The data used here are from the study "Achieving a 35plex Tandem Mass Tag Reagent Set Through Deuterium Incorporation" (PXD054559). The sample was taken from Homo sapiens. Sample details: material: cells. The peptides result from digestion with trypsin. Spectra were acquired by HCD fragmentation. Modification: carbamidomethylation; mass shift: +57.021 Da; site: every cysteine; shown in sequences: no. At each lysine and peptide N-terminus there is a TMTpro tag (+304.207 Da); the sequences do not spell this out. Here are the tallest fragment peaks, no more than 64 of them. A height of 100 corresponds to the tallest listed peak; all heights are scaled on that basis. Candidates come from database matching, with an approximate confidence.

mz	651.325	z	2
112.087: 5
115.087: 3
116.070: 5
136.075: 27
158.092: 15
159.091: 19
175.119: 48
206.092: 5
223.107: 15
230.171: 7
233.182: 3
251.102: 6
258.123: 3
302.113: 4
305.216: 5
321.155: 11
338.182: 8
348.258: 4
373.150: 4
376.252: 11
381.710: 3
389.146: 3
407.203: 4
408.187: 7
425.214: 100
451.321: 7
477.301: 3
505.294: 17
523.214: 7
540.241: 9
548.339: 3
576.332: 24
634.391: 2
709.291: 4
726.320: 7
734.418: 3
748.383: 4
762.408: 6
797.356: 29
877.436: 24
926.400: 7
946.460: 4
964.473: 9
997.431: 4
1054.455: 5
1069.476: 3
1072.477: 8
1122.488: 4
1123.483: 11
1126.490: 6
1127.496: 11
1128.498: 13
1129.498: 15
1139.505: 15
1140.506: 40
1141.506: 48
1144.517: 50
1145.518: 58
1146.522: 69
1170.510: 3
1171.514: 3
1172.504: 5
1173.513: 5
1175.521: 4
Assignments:
112.09 → Imm-R-17
136.08 → Imm-Y
158.09 → y1-17
159.09 → Imm-W
175.12 → y1
223.11 → int(SY-28)
251.10 → int(SY)
258.12 → int(AW)
302.11 → int(WD)
305.22 → cleaved tag
321.16 → y2-17
338.18 → y2
348.26 → a1
373.15 → int(AWD)
376.25 → b1
389.15 → int(WDS)
407.20 → y3-18
408.19 → y3-17
425.21 → y3
477.30 → a2
505.29 → b2
523.21 → y4-17
540.24 → y4
548.34 → a3
576.33 → b3
709.29 → y5-17
726.32 → y5
734.42 → a4
762.41 → b4
797.36 → y6
877.44 → b5
926.40 → y7
946.46 → b6-18
964.47 → b6
Assignment: AEAWDSYR (prob. 99%)
Formula: C52[13C]7H85N13[15N]2O18; Monoisotopic mass: 1300.6373 Da; Matched intensity: 52%; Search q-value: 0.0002; Protein: Retinoblastoma-like protein 2 (RBL2, Q08999); Order not fixed by the main ion series: none